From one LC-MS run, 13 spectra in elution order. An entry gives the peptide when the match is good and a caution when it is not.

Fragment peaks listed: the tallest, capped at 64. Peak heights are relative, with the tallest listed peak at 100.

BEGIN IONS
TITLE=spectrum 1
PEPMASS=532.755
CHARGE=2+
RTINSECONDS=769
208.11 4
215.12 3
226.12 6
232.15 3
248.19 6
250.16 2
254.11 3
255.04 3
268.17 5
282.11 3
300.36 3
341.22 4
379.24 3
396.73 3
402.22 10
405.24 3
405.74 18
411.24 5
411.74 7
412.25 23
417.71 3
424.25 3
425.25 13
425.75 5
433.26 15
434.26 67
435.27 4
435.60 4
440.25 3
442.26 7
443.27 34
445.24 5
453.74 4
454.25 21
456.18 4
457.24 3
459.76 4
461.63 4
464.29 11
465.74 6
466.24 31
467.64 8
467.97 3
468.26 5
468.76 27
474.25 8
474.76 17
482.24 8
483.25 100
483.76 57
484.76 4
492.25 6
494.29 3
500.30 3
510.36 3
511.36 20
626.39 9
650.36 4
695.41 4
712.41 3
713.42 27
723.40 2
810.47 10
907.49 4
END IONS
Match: SS[Phospho]PSDTR[Label:13C(6)]PK[Label:2H(4)]
Estimated confidence: 90%
Close rivals: S[Phospho]SPSDTR[Label:13C(6)]PK[Label:2H(4)] - 5%
The site of the modification is ambiguous.
Neutral mass: 1063.495 Da | Residues whose order the peaks leave open: S1-S2, T6-R7, P8-K9
What each peak is for the leading candidate: 248.19 y2 | 254.11 b3-H3PO4 | 255.04 b2 | 396.73 y7-H2O++ | 405.74 y7++ | 440.25 y8-H3PO4++ | 456.18 b5-H3PO4 | 483.76 prec-H3PO4++ | 511.36 y4 | 626.39 y5 | 695.41 y6-H2O | 713.42 y6 | 810.47 y7

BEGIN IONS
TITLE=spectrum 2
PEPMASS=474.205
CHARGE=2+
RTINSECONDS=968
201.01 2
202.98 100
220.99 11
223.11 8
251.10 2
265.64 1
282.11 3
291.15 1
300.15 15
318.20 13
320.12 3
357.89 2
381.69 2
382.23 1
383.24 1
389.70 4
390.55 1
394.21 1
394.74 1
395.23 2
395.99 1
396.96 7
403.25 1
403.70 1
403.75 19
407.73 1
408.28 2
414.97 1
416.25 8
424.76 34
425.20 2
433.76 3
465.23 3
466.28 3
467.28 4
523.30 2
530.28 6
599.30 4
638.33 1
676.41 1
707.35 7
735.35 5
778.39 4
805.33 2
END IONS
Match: AAS[Phospho]DDGSLK[Label:2H(4)]
Estimated confidence: 90%
Neutral mass: 946.395 Da | Residues whose order the peaks leave open: G6-K9
What each peak is: 389.70 y8-H3PO4++ | 408.28 y4 | 523.30 y5 | 638.33 y6 | 707.35 y7-H3PO4 | 778.39 y8-H3PO4 | 805.33 y7

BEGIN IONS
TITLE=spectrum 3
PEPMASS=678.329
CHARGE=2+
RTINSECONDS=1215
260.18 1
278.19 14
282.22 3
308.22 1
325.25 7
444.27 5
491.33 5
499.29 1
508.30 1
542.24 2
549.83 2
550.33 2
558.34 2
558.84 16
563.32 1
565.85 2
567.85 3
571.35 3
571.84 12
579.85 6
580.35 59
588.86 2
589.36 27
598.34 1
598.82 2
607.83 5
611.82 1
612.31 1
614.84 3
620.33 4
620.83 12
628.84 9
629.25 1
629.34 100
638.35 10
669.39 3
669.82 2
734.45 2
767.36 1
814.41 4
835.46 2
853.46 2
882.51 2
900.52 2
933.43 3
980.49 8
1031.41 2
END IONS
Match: R[Label:13C(6)]R[Label:13C(6)]PS[Phospho]PQPS[Phospho]PR[Label:13C(6)]
Estimated confidence: 65%
Neutral mass: 1354.643 Da
What each peak is: 260.18 y2-H2O | 278.19 y2 | 308.22 b2-NH3 | 325.25 b2 | 444.27 y4-H3PO4 | 491.33 b4-H3PO4 | 542.24 y4 | 629.34 prec-H3PO4++ | 669.82 prec-NH3++ | 767.36 y6 | 814.41 b6 | 933.43 y8-H3PO4 | 980.49 b8-H3PO4 | 1031.41 y8

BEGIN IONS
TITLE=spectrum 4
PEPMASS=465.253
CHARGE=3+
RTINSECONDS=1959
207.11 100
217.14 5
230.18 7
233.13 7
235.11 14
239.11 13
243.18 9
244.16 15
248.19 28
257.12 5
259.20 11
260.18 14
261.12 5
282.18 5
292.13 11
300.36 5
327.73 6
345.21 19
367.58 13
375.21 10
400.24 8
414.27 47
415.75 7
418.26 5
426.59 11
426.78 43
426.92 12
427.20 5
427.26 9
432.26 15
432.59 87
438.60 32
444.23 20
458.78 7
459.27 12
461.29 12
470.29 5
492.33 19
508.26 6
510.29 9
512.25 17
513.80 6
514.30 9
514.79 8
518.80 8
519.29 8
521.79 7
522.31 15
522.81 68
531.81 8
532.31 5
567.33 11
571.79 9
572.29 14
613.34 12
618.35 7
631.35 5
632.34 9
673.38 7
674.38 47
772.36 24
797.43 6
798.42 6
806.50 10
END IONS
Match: R[Label:13C(6)]PDS[Phospho]PTR[Label:13C(6)]PTLR[Label:13C(6)]
Estimated confidence: 99%
Neutral mass: 1392.737 Da | Residues whose order the peaks leave open: R1-P2, P5-T6, P8-R11
What each peak is: 260.18 b2 | 327.73 y5++ | 375.21 b3 | 418.26 y7-NH3++ | 426.78 y7++ | 432.59 prec-H3PO4+++ | 444.23 b4-H3PO4 | 461.29 y8-H3PO4++ | 492.33 y4 | 510.29 y8++ | 518.80 y9-H3PO4++ | 567.33 y10-H3PO4++

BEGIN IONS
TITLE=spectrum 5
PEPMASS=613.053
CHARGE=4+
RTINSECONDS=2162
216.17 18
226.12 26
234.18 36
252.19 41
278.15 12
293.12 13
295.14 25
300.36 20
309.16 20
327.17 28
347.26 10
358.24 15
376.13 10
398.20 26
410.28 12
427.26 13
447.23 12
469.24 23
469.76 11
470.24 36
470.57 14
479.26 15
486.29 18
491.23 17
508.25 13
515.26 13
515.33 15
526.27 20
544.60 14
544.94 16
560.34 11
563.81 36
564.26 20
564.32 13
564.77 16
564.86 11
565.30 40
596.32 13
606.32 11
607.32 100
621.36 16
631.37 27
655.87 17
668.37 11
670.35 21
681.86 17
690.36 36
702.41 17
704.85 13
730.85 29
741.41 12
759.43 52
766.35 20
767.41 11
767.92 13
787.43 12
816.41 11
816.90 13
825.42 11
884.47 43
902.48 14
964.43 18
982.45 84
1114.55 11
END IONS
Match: TK[Label:2H(4)]PTQAAGPSS[Phospho]PQK[Label:2H(4)]PPT[Phospho]PEETK[Label:2H(4)]
Estimated confidence: 95%
Neutral mass: 2448.183 Da | Residues whose order the peaks leave open: T1-K2, P3-Q5, P9-S11, P12-Q13, P15-T17, P18-E20, T21-K22
What each peak is: 216.17 b2-H2O | 226.12 internal PQ | 234.18 b2 | 252.19 y2 | 309.16 internal PTQ-H2O | 327.17 internal PTQ | 358.24 internal PQK[Label:2H(4)] | 376.13 internal PPT[Phospho] | 398.20 internal PTQA | 447.23 y11+++ | 469.24 internal PTQAA | 508.25 internal K[Label:2H(4)]PPT[Phospho] | 526.27 internal PTQAAG | 560.34 b5 | 564.26 y14+++ | 607.32 y5 | 621.36 y11-H3PO4++ | 631.37 b6 | 670.35 y11++ | 690.36 y6-H3PO4 | 702.41 b7 | 704.85 y12-H3PO4++ | 759.43 b8 | 787.43 y7-H3PO4 | 825.42 y15-H3PO4++ | 884.47 y8-H3PO4 | 964.43 y8-H2O | 982.45 y8 | 1114.55 y9

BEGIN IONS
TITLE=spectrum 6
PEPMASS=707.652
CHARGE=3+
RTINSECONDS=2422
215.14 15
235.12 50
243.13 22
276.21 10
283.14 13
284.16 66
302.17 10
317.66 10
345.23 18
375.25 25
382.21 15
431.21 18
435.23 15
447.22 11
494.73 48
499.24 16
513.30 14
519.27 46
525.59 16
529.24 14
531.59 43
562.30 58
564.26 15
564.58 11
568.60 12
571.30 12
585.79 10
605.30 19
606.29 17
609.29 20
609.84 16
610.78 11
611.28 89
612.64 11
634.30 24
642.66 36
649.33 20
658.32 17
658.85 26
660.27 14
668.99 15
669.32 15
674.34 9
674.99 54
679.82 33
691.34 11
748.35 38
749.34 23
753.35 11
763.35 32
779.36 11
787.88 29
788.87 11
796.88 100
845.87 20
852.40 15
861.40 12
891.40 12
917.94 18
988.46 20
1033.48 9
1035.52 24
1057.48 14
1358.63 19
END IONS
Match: STLEPHSTLS[Phospho]PQEDHSNR[Label:13C(6)]
Estimated confidence: 99%
Neutral mass: 2119.934 Da | Residues whose order the peaks leave open: S1-L3, P5-S10, S16-R18
What each peak is: 215.14 internal TL | 235.12 internal PH | 243.13 internal LE | 284.16 b3-H2O | 302.17 b3 | 317.66 y5++ | 382.21 y3 | 431.21 b4 | 494.73 y8++ | 519.27 y4 | 529.24 y9-H3PO4++ | 585.79 y10-H3PO4++ | 634.30 y5 | 674.99 prec-H3PO4+++ | 679.82 y12-H3PO4++ | 748.35 y13-H3PO4++ | 763.35 y6 | 796.88 y14-H3PO4++ | 845.87 y14++ | 861.40 y15-H3PO4++ | 891.40 y7 | 917.94 y16-H3PO4++ | 988.46 y8 | 1057.48 y9-H3PO4 | 1358.63 y12-H3PO4

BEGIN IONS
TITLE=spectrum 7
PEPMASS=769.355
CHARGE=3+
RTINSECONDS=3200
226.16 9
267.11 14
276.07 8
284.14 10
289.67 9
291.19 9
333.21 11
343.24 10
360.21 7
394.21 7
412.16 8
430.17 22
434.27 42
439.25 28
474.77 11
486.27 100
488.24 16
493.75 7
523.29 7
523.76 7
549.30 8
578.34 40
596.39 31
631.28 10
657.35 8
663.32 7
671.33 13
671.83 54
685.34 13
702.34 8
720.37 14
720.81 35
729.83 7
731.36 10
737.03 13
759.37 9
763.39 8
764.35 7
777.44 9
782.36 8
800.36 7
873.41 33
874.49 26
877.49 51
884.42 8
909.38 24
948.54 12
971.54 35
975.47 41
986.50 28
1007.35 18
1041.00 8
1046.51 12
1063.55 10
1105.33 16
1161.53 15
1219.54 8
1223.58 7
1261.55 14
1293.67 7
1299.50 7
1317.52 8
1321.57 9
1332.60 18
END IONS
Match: EHYPVSSPSS[Phospho]PSPPAQPGGVSR[Label:13C(6)]
Estimated confidence: 55%
Close rivals: EHYPVSSPS[Phospho]SPSPPAQPGGVSR[Label:13C(6)] - 20%; EHYPVSSPSSPS[Phospho]PPAQPGGVSR[Label:13C(6)] - 10%
The site of the modification is ambiguous.
Neutral mass: 2305.043 Da
What each peak is for the leading candidate: 267.11 b2 | 289.67 y6++ | 394.21 internal PPAQ | 412.16 b3-H2O | 430.17 b3 | 486.27 y10++ | 578.34 y6 | 777.44 y8 | 782.36 b7-H2O | 800.36 b7 | 874.49 y9 | 971.54 y10 | 1317.52 b12-H2O

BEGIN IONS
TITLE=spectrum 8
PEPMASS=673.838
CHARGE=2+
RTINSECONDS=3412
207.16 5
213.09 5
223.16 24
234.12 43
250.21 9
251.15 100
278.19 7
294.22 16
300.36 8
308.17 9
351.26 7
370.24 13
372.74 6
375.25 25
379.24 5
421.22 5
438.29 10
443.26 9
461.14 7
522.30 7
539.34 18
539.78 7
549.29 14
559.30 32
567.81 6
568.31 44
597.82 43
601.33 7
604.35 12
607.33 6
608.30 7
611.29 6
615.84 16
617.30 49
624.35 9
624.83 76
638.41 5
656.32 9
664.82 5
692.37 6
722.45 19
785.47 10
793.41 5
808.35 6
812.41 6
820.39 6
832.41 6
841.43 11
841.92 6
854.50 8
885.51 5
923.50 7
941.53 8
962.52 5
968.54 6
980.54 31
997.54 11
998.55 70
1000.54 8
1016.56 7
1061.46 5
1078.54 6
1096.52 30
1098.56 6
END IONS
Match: IHGSS[Phospho]FVTSTVK[Label:2H(4)]
Estimated confidence: 65%
Close rivals: IHGS[Phospho]SFVTSTVK[Label:2H(4)] - 35%
The site of the modification is ambiguous.
Neutral mass: 1345.661 Da
What each peak is for the leading candidate: 223.16 a2 | 250.21 y2 | 251.15 b2 | 308.17 b3 | 351.26 y3 | 438.29 y4 | 522.30 y5-NH3 | 539.34 y5 | 568.31 y11-H3PO4++ | 617.30 y11++ | 638.41 y6 | 785.47 y7 | 808.35 b7 | 854.50 y8-H3PO4 | 941.53 y9-H3PO4 | 998.55 y10-H3PO4 | 1096.52 y10 | 1098.56 b11-H3PO4

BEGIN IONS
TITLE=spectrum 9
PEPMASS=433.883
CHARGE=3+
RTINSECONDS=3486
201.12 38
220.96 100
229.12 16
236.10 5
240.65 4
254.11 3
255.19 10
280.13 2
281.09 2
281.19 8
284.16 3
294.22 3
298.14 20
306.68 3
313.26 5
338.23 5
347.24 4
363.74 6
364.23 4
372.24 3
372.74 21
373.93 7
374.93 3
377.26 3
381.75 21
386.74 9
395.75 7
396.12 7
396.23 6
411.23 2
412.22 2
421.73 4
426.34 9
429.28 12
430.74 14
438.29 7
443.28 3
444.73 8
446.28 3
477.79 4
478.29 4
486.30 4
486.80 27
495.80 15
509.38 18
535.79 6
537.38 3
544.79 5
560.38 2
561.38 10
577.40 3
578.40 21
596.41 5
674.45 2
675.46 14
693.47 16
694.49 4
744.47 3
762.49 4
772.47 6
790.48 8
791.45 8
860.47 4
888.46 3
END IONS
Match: IDIS[Phospho]PST[Phospho]LR[Label:13C(6)]K[Label:2H(4)]
Estimated confidence: 95%
Neutral mass: 1298.627 Da | Residues whose order the peaks leave open: I1-D2, I3-S4, P5-T7, R9-K10
What each peak is: 201.12 a2 | 229.12 b2 | 255.19 y4-H3PO4++ | 313.26 y2 | 347.24 y6-H3PO4++ | 396.12 internal DIS[Phospho] | 396.23 y6++ | 411.23 b4-H3PO4 | 426.34 y3 | 430.74 y7-H3PO4++ | 509.38 y4-H3PO4 | 544.79 y9-H3PO4++ | 596.41 y5-H3PO4 | 693.47 y6-H3PO4 | 860.47 y7-H3PO4

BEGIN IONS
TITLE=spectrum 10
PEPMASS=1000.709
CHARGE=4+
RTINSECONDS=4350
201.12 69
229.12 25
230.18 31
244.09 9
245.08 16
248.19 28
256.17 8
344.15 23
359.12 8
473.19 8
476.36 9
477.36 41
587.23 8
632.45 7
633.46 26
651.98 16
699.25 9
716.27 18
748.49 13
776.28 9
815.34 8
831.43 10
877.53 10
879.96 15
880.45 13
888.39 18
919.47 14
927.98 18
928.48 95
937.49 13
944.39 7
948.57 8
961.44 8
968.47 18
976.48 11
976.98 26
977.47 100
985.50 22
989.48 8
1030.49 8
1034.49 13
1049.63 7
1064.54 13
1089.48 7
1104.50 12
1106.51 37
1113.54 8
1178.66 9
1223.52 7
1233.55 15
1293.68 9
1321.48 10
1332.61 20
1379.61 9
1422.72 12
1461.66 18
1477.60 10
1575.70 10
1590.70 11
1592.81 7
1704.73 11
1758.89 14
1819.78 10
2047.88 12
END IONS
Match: DLDENEVER[Label:13C(6)]PEEENASANPPSGIEDET[Phospho]AENGVPK[Label:2H(4)]PK[Label:2H(4)]
Estimated confidence: 45%
Close rivals: DLDENEVER[Label:13C(6)]PEEENASANPPS[Phospho]GIEDETAENGVPK[Label:2H(4)]PK[Label:2H(4)] - 40%
The site of the modification is ambiguous.
Neutral mass: 3998.807 Da
What each peak is for the leading candidate: 201.12 a2 | 229.12 b2 | 230.18 y2-H2O | 244.09 internal EN | 245.08 internal DE | 248.19 y2 | 344.15 b3 | 359.12 internal DEN | 473.19 b4 | 477.36 y4 | 587.23 b5 | 633.46 y6 | 699.25 b6-NH3 | 716.27 b6 | 815.34 b7 | 888.39 b15++ | 927.98 y18-H3PO4++ | 944.39 b8 | 968.47 y18-NH3++ | 976.98 y18++ | 1089.48 b9-NH3 | 1106.51 b9 | 1332.61 b11 | 1461.66 b12 | 1590.70 b13 | 1704.73 b14 | 2047.88 b18

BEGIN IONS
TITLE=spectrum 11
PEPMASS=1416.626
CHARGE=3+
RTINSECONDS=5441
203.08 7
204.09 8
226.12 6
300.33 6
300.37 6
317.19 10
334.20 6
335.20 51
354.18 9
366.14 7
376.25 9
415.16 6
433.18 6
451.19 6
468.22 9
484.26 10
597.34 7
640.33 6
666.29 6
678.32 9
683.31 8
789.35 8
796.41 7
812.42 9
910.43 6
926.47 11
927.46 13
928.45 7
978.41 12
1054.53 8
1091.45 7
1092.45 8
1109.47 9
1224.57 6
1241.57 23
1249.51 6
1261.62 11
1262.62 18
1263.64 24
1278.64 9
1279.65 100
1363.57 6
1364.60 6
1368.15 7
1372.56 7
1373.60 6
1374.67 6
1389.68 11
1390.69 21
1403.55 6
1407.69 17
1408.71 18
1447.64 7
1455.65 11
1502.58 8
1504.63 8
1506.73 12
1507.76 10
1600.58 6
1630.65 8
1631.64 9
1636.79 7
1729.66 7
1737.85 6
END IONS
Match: YGTELNQGDMK[Label:2H(4)]PPSYDS[Phospho]DEGNETEVQPQQNSQLM[Oxidation]WK[Label:2H(4)]
Estimated confidence: 30%
Close rivals: YGTELNQGDMK[Label:2H(4)]PPSYDSDEGNET[Phospho]EVQPQQNSQLM[Oxidation]WK[Label:2H(4)] - 30%; YGTELNQGDMK[Label:2H(4)]PPS[Phospho]YDSDEGNETEVQPQQNSQLM[Oxidation]WK[Label:2H(4)] - 25%
The site of the modification is ambiguous.
Neutral mass: 4246.856 Da
What each peak is for the leading candidate: 203.08 b2-H2O | 226.12 internal QP | 354.18 internal QPQ | 415.16 internal NQGD | 433.18 b4-H2O | 451.19 b4 | 468.22 internal PQQN | 484.26 y3 | 597.34 y4 | 640.33 y10++ | 678.32 b6 | 683.31 internal PQQNSQ | 789.35 b7-NH3 | 812.42 y6 | 926.47 y7 | 978.41 b9 | 1054.53 y8 | 1091.45 b10-H2O | 1092.45 b10-NH3 | 1109.47 b10 | 1224.57 b11-NH3 | 1241.57 b11 | 1261.62 y10-H2O | 1262.62 y10-NH3 | 1279.65 y10 | 1363.57 y22++ | 1389.68 y11-H2O | 1390.69 y11-NH3 | 1407.69 y11 | 1408.71 y11 isotope

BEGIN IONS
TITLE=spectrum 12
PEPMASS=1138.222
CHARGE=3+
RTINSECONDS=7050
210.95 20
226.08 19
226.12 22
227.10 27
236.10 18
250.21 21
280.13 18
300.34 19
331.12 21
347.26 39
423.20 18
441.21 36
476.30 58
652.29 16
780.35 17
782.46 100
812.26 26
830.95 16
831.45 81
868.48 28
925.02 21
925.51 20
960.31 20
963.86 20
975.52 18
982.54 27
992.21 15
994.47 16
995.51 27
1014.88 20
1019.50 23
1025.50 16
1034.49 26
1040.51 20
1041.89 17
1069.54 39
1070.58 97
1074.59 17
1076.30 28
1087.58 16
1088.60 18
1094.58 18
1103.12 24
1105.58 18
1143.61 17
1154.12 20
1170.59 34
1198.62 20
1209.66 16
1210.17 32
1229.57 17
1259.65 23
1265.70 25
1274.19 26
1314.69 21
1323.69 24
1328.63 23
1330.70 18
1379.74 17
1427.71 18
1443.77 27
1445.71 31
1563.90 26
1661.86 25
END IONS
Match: SSSS[Phospho]PELQTLQDILGDPGDK[Label:2H(4)]ADVGR[Label:13C(6)]LS[Phospho]PEVK[Label:2H(4)]
Estimated confidence: 45%
Close rivals: S[Phospho]SSSPELQTLQDILGDPGDK[Label:2H(4)]ADVGR[Label:13C(6)]LS[Phospho]PEVK[Label:2H(4)] - 30%; SS[Phospho]SSPELQTLQDILGDPGDK[Label:2H(4)]ADVGR[Label:13C(6)]LS[Phospho]PEVK[Label:2H(4)] - 10%; SSS[Phospho]SPELQTLQDILGDPGDK[Label:2H(4)]ADVGR[Label:13C(6)]LS[Phospho]PEVK[Label:2H(4)] - 5%
The site of the modification is ambiguous.
Neutral mass: 3411.644 Da
What each peak is for the leading candidate: 250.21 y2 | 331.12 b4-H3PO4 | 476.30 y4 | 782.46 y15-H3PO4++ | 831.45 y15++ | 868.48 y17-H3PO4++ | 925.02 y18-H3PO4++ | 975.52 y8 | 1074.59 y9 | 1103.12 y21-H3PO4++ | 1105.58 prec-H3PO4+++ | 1170.59 b23-H3PO4++ | 1210.17 y23-H3PO4++ | 1274.19 y24-H3PO4++ | 1314.69 y24-NH3++ | 1379.74 y25++ | 1443.77 y27-H3PO4++ | 1563.90 y15-H3PO4 | 1661.86 y15

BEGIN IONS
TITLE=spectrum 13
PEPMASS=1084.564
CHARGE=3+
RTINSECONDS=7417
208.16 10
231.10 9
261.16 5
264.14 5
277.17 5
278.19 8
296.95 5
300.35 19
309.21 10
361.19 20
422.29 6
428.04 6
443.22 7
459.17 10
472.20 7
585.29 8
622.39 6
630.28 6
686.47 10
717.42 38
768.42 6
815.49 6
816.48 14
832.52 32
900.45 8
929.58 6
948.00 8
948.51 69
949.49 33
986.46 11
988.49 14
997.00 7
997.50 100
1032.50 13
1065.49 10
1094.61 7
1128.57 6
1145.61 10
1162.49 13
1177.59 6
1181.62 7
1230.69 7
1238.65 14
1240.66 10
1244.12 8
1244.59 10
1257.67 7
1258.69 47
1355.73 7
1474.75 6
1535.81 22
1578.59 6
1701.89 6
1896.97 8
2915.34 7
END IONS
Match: AEELVK[Label:2H(4)]DNELLPPPS[Phospho]PSLGSFDPLAELTGK[Label:2H(4)]
Estimated confidence: 90%
Neutral mass: 3250.670 Da | Residues whose order the peaks leave open: A1-L4, V5-E9, P14-S15, P16-L18, F21-D22, P23-E26, G29-K30
What each peak is: 208.16 y2 | 309.21 y3 | 422.29 y4 | 443.22 b4 | 459.17 internal PPPS[Phospho] | 472.20 internal DNEL | 768.42 y15++ | 815.49 y8-NH3 | 832.52 y8 | 900.45 y17++ | 948.51 y19-H3PO4++ | 988.49 y19-H2O++ | 997.50 y19++ | 1032.50 b9 | 1094.61 y10 | 1128.57 b10-NH3 | 1145.61 b10 | 1181.62 y11 | 1230.69 a11 | 1238.65 y12 | 1240.66 b11-H2O | 1258.69 b11 | 1355.73 b12 | 1535.81 y15 | 1701.89 y17-H3PO4

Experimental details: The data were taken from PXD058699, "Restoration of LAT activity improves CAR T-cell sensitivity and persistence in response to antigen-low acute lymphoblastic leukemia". Material from Homo sapiens was analysed. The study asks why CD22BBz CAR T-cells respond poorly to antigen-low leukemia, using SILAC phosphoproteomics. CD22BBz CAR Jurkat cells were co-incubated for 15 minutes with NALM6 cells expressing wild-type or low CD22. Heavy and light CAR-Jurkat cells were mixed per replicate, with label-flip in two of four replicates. Recorded for this sample: strain: Jurkat (CD22BBz CAR clone) co-incubated with NALM6; material: cells; time: 15 min co-incubation; extract: phosphopeptides (TiO2 and Fe-NTA enrichment); fraction: high pH fraction 11. The peptides result from digestion with trypsin. Run on Q Exactive HF-X, fragmented with HCD.